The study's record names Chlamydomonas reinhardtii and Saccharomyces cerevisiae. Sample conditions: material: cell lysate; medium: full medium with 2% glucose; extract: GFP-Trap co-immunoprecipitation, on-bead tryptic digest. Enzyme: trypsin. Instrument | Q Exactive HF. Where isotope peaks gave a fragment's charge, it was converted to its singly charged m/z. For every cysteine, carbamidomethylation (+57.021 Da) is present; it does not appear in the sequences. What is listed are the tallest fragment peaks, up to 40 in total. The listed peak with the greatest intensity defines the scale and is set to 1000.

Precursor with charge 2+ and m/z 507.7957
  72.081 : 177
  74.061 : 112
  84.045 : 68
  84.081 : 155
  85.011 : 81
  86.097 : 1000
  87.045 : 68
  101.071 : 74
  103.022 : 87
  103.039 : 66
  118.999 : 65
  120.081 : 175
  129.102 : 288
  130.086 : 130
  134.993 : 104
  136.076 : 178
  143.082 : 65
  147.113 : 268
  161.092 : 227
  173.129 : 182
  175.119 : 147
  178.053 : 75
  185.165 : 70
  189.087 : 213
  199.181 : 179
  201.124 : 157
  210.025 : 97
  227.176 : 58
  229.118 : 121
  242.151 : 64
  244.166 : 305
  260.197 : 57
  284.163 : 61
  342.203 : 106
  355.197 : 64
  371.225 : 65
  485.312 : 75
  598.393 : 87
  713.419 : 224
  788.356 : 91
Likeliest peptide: TSIDILQPK
Posterior probability: 99%
Mods: none
Calculated mass: 1013.5757 Da
Error: +1.1 ppm
Bonds covered: 6 of 8
Order not shown by the fragments: T1-S2, L6-Q7
Peak annotations:
147.113  y1
244.166  y2
485.312  y4
598.393  y5
713.419  y6
189.087  b2
129.102  y1-H2O
130.086  y1-NH3
355.197  y3-NH3
284.163  b3-H2O
74.061  a1
161.092  a2
173.129  SI-CO internal
199.181  IL-CO internal
201.124  SI internal
227.176  IL internal
229.118  ID internal
242.151  LQ internal
342.203  IDI internal
84.045  Q-NH3 immonium
84.081  K-NH3 immonium
86.097  L/I immonium
101.071  Q immonium